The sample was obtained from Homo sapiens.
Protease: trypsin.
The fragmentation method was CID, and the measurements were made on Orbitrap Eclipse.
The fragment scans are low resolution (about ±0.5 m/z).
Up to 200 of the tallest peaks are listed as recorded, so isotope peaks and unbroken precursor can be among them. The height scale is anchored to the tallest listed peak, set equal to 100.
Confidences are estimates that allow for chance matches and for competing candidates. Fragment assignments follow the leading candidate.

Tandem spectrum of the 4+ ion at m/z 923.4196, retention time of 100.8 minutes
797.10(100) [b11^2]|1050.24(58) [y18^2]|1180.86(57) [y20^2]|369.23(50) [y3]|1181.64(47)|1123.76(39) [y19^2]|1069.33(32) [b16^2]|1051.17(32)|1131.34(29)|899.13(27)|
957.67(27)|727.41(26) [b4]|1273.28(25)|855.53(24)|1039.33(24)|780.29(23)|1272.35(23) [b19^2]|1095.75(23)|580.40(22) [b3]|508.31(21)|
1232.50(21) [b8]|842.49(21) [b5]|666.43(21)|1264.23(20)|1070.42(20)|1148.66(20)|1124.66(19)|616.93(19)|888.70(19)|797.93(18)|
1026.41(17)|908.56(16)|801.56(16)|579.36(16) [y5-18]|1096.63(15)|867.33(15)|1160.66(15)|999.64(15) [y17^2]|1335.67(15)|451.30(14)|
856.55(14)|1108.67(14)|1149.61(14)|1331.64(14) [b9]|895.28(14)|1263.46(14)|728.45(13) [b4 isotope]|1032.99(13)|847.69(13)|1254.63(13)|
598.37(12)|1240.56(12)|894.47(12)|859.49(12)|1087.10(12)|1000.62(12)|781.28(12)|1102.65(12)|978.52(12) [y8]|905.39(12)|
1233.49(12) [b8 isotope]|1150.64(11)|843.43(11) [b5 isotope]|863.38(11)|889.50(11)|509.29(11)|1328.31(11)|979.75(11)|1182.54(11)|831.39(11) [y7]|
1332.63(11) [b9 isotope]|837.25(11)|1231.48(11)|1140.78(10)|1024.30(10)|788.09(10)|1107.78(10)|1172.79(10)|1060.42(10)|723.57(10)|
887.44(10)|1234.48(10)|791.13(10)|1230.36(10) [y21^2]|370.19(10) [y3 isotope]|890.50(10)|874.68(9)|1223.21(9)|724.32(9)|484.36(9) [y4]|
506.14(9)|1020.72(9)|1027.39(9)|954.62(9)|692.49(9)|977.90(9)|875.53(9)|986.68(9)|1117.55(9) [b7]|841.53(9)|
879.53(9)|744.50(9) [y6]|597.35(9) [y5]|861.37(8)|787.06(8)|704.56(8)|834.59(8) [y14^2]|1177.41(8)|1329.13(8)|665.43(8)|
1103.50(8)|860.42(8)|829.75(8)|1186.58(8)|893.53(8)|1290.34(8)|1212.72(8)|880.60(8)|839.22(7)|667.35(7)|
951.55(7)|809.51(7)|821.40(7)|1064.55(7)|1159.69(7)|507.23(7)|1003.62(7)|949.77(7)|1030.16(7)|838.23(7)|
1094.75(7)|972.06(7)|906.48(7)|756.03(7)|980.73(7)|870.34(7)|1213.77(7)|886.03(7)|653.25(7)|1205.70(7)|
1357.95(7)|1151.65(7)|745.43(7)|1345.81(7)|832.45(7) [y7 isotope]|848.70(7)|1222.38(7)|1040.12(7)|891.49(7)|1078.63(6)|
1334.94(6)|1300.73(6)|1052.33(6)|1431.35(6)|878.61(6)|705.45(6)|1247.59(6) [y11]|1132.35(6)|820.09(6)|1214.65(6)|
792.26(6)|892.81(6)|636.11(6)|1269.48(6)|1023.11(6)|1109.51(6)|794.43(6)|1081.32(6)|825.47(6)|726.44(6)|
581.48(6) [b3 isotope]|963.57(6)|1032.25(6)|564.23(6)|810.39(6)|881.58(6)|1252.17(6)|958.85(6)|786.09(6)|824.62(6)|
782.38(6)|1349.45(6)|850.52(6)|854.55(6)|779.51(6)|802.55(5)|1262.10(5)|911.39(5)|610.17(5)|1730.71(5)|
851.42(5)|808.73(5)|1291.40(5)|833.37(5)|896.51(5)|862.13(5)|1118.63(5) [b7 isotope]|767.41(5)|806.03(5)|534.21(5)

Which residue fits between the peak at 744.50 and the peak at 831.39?
For a gap of 86.89, the match is serine (S), with residue mass 87.03.

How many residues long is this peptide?
29 residues in total.

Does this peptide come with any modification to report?
Yes, it has a TMTpro tag on the N-terminus, carbamidomethylation on C6, carbamidomethylation on C17, oxidation on M22 and oxidation on M24.

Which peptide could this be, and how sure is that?
#1 (+304.21)-GFAFDC(+57.02)DDVNFTTDNLC(+57.02)FVGLM(+15.99)SM(+15.99)IDPPR [99%]

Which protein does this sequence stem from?
Sodium/potassium-transporting ATPase subunit alpha-3 (ATP1A3, P13637), residues 558 to 586.

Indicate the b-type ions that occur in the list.
b3, b4, b5, b7, b8, b9, b11, b16 and b19.

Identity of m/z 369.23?
At m/z 369.23: y3, corresponding to the last 3 residues (PPR), charge 1+.